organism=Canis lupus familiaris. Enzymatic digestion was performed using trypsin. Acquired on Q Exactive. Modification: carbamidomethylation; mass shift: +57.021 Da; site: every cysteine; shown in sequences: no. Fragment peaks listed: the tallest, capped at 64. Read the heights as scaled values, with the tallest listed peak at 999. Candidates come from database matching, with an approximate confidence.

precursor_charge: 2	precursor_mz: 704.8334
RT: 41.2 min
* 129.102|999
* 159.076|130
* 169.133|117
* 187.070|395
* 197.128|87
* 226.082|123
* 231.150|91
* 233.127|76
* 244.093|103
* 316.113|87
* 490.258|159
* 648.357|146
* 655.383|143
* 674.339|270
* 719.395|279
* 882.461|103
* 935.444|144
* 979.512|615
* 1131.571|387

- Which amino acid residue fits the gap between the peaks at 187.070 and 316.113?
  Gap of 129.043 observed, consistent with residue mass 129.043 for glutamate (E).

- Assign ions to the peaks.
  {"648.357": "y6", "719.395": "y7 +A", "882.461": "y8 +Y", "979.512": "y9 +P", "490.258": "y9(2+)", "187.070": "b2 +GE", "316.113": "b3 +E", "129.102": "y1-H2O", "159.076": "a2", "226.082": "int EN-H2O", "244.093": "int EN"}

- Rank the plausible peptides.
  1. GEENPYASVDLSK: confident

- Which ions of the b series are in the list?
  b2 and b3.